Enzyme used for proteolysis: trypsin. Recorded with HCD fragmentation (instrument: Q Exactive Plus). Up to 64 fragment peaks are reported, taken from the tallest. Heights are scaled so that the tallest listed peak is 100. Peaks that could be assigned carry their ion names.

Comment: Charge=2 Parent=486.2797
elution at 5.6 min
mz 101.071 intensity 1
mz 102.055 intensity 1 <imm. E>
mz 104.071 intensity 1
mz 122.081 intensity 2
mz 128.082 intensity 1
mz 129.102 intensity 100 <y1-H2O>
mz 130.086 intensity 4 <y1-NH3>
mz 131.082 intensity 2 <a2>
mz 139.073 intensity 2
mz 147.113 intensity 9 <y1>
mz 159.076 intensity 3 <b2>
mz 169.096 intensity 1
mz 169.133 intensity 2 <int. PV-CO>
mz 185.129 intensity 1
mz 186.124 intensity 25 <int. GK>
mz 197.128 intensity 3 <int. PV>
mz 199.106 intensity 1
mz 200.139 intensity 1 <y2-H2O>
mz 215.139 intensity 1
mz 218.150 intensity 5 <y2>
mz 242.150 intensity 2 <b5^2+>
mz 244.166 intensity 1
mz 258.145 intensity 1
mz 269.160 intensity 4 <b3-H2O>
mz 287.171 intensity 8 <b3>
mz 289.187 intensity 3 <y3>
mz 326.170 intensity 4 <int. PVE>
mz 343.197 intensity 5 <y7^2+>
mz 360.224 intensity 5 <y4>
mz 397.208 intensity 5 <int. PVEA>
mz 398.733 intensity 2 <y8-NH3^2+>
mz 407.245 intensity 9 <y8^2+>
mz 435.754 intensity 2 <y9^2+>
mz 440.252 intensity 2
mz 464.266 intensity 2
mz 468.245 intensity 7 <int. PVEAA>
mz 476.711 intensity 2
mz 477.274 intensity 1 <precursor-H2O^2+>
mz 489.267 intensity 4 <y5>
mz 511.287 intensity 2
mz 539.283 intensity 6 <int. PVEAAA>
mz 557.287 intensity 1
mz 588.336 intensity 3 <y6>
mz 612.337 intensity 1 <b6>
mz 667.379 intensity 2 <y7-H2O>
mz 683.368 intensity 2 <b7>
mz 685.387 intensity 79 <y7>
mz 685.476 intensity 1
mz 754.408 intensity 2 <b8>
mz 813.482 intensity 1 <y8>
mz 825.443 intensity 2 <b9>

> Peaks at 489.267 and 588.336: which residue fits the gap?
The interval measures 99.069 and matches valine (V), residue mass 99.068.

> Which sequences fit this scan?
TGKPVEAAAK
Match probability: 0.99

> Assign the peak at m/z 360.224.
For m/z 360.224, the assignment is y4: the last 4 residues (AAAK), charge 1+.

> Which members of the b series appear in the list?
b2, b3, b5, b6, b7, b8 and b9.